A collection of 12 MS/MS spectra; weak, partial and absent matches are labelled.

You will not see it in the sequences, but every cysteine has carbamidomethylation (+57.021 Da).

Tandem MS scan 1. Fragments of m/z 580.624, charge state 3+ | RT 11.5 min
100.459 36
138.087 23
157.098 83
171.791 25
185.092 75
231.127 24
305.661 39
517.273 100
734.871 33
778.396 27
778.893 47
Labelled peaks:
y5: 517.273
a2: 157.098
b2: 185.092
y14++ isotope: 778.893
y13++: 734.871
y14++: 778.396
Peptide matches:
- SPSWQRPNQAAPSTGR (low, 60%)

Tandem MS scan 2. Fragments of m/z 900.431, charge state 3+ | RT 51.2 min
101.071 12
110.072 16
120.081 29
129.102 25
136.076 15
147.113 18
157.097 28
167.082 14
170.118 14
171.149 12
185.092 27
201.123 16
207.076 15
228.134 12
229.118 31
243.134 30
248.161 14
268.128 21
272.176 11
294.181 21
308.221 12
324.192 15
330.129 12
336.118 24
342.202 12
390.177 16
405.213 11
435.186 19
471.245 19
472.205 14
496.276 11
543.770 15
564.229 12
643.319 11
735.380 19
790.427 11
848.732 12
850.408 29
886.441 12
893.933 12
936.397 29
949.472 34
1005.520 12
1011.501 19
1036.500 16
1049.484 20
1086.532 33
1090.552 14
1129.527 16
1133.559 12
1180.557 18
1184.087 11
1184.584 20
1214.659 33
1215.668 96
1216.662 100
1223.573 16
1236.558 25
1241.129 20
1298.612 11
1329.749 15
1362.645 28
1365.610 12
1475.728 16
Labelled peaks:
b9: 1086.532
immonium F: 120.081
b11: 1362.645
y1-H2O: 129.102
y2: 294.181
y1: 147.113
y9-NH3: 1090.552
a1: 101.071
y3-NH3: 405.213
Peptide matches:
- QTQDWVLQSFEETRDPAM(+15.99)VQFK (low, 60%)

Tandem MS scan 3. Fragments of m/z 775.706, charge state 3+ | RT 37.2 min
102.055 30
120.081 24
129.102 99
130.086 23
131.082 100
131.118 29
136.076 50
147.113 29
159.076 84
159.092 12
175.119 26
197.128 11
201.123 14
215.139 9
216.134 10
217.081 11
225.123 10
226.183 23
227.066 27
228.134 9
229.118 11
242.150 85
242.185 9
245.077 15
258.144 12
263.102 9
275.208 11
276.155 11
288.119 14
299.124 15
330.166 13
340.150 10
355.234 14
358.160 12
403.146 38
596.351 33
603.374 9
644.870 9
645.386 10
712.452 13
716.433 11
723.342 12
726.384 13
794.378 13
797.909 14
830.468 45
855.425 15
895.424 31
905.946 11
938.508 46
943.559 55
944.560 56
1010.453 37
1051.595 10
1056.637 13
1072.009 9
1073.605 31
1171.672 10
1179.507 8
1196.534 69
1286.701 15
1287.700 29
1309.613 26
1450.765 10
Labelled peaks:
a2: 131.082
y1-H2O: 129.102
b2: 159.076
y8 isotope: 944.560
y8: 943.559
immonium Y: 136.076
y7: 830.468
b4: 403.146
immonium E: 102.055
y1: 147.113
y1-NH3: 130.086
y11: 1286.701
b3: 288.119
y9: 1056.637
DLT internal: 330.166
EDL internal: 358.160
y2: 275.208
y6: 716.433
EDL-H2O internal: 340.150
y10: 1171.672
y5: 645.386
Peptide matches:
- SAEDLTDGSYDDILNAEQLKK (very high, 99%)
Intensity explained: 46%

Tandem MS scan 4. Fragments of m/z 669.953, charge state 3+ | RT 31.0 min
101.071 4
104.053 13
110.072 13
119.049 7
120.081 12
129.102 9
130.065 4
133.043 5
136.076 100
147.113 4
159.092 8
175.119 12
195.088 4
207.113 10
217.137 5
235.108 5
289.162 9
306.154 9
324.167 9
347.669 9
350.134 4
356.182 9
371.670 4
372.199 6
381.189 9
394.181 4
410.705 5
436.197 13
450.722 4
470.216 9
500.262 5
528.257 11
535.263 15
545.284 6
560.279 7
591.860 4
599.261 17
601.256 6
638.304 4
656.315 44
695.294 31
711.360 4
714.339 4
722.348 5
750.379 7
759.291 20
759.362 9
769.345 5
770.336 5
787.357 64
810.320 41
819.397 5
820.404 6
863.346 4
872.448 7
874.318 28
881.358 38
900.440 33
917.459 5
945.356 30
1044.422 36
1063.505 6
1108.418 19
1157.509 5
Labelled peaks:
immonium Y: 136.076
b7: 787.357
b6: 656.315
y6-CH4SO: 810.320
y7-CH4SO: 881.358
y8-CH4SO: 1044.422
b8: 900.440
y5-CH4SO: 695.294
y7: 945.356
y6: 874.318
y5: 759.291
y8: 1108.418
y4: 599.261
y4-CH4SO: 535.263
y3: 436.197
immonium H: 110.072
immonium M: 104.053
y1: 175.119
immonium F: 120.081
b5: 528.257
YA-CO internal: 207.113
HGFQ internal: 470.216
b4: 381.189
a7: 759.362
b3: 324.167
b3-H2O: 306.154
y2: 289.162
a8: 872.448
b9: 1063.505
y3-CH4SO: 372.199
YA internal: 235.108
immonium C(cam): 133.043
b7-H2O: 769.345
a5: 500.262
b7-NH3: 770.336
y9-CH4SO: 1157.509
b6-H2O: 638.304
immonium Q: 101.071
b7++: 394.181
HG internal: 195.088
b8++: 450.722
YAD internal: 350.134
Peptide matches:
- SVHGFQMLYADCYM(+15.99)NR (very high, 99%)
Intensity explained: 85%

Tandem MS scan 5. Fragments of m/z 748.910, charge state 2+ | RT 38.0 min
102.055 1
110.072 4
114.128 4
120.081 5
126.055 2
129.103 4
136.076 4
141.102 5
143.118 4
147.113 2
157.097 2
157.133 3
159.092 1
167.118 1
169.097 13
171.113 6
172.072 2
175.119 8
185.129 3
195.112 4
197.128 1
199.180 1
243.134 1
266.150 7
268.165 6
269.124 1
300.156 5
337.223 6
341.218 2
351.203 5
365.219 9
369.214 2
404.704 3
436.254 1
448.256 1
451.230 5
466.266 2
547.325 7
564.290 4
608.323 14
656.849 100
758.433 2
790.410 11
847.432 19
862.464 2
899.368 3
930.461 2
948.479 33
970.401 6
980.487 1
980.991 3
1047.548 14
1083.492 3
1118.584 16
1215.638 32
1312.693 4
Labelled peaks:
y12++: 656.849
y8: 948.479
y11: 1215.638
y7: 847.432
y10: 1118.584
y11++: 608.323
y9: 1047.548
AP internal: 169.097
y6: 790.410
PPAV internal: 365.219
y1: 175.119
APP internal: 266.150
PAV internal: 268.165
AV internal: 171.113
AP-CO internal: 141.102
y3: 451.230
immonium F: 120.081
y12: 1312.693
AV-CO internal: 143.118
PP internal: 195.112
b2: 185.129
a2: 157.133
PPAVT internal: 466.266
PAVT internal: 369.214
y8-H2O: 930.461
LE internal: 243.134
immonium E: 102.055
b2-H2O: 167.118
Peptide matches:
- IAPPAVTGPLEFER (very high, 99%)
Intensity explained: 80%

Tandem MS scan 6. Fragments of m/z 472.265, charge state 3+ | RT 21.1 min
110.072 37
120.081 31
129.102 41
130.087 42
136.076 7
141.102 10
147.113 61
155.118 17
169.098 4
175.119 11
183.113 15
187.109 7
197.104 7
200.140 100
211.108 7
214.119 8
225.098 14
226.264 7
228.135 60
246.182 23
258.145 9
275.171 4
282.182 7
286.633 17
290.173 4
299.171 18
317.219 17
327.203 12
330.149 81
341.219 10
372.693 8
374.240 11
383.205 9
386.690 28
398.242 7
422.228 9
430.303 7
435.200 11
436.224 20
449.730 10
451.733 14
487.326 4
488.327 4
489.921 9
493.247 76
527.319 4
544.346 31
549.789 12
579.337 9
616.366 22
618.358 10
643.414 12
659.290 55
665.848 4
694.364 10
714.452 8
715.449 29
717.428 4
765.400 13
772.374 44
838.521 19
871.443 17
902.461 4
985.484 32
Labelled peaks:
NL-CO internal: 200.140
b5++: 330.149
b8++: 493.247
y1: 147.113
NL internal: 228.135
b5: 659.290
b6: 772.374
y1-NH3: 130.087
y1-H2O: 129.102
immonium H: 110.072
b8: 985.484
y5: 544.346
b6++: 386.690
y2: 246.182
b7++: 436.224
NLA internal: 299.171
b7: 871.443
y3: 317.219
b2: 225.098
LVN internal: 327.203
b9++: 549.789
y6: 643.414
RYD internal: 435.200
VN internal: 214.119
immonium Y: 136.076
y4: 430.303
a2: 197.104
VNLA internal: 398.242
y5-NH3: 527.319
Peptide matches:
- SHRYDLVNLAVK (very high, 99%)
Intensity explained: 71%

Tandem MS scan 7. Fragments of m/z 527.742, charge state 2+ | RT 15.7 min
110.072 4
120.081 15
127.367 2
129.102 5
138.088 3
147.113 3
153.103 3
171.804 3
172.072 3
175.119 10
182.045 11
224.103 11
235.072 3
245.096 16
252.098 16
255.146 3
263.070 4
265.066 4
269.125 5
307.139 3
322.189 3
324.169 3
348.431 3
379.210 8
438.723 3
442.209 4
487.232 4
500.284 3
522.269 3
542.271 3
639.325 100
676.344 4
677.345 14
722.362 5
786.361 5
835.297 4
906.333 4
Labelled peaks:
y5: 639.325
b3-NH3: 252.098
PM(+15.99) internal: 245.096
immonium F: 120.081
y1: 175.119
y3: 379.210
y6-CH4SO: 722.362
y6: 786.361
b3: 269.125
y7++: 442.209
y4: 542.271
y2: 322.189
b2: 172.072
Peptide matches:
- NGPM(+15.99)PYGFR (very high, 99%)
Intensity explained: 65%

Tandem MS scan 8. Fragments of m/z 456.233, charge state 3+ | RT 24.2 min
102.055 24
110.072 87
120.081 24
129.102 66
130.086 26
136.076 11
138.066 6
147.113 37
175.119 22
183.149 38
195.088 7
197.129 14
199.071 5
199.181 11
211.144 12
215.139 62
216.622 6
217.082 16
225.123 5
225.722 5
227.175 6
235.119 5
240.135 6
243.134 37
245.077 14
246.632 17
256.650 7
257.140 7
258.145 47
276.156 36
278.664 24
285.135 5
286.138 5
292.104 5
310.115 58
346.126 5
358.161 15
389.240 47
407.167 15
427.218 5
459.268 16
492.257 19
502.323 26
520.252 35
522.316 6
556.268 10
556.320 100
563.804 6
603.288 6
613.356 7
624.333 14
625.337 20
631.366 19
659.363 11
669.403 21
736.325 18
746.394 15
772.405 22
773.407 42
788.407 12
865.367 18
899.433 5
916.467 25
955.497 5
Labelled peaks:
immonium H: 110.072
y1-H2O: 129.102
b3: 310.115
y3: 389.240
y2-H2O: 258.145
y1: 147.113
y2: 276.156
b5: 520.252
y1-NH3: 130.086
y4: 502.323
immonium E: 102.055
a5: 492.257
y5: 631.366
b7: 736.325
b8: 865.367
y6: 746.394
DEL internal: 358.161
b4: 407.167
y5-H2O: 613.356
b6-H2O: 603.288
b3-H2O: 292.104
PITD internal: 427.218
TDE internal: 346.126
Peptide matches:
- DGHPITDELLEK (very high, 99%)
Intensity explained: 48%

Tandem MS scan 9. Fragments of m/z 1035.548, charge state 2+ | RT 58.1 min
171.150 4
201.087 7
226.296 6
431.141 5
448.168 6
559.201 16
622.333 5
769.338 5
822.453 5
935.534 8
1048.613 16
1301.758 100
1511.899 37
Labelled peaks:
y13: 1301.758
y15: 1511.899
y10: 1048.613
b5: 559.201
y9: 935.534
b2: 201.087
b4: 431.141
y8: 822.453
y6: 622.333
b7: 769.338
Peptide matches:
- AEDDQPLPGVLLSLSGGVFR (high, 90%)
Intensity explained: 92%

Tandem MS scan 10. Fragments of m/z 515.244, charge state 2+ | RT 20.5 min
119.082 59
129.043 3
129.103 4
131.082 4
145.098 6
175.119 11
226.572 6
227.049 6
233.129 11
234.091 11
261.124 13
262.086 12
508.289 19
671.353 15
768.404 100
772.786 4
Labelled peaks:
y6: 768.404
y4: 508.289
y5: 671.353
PY internal: 261.124
b2: 262.086
a2: 234.091
PY-CO internal: 233.129
y1: 175.119
Peptide matches:
- TCPYVSFR (very high, 99%)
Intensity explained: 67%

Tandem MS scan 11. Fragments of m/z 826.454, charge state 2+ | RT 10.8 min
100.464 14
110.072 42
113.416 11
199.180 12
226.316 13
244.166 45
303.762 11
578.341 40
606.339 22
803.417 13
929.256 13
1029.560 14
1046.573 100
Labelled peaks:
y9: 1046.573
y2: 244.166
immonium H: 110.072
a6: 578.341
b6: 606.339
y9-NH3: 1029.560
a2: 199.180
Peptide matches:
- LLANGHPILNNNHPK (low, 60%)

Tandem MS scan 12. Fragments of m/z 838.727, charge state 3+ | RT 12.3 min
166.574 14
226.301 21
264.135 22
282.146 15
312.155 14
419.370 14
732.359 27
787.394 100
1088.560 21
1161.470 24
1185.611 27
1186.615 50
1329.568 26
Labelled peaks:
y7: 787.394
y11: 1185.611
b13: 1329.568
b11: 1161.470
y10: 1088.560
PVD internal: 312.155
Peptide matches:
- GGDM(+15.99)SEEKPVDPAPTTVPDGENKK (low, 60%)

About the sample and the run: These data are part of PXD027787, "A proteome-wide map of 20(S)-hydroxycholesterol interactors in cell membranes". Origin (species): Mus musculus. Sample conditions: strain: NIH3T3; material: cell lysate; extract: biotinylated 20(S)-hydroxycholesterol probe pulldown. The digestion used trypsin. Note that fragmentation was by HCD.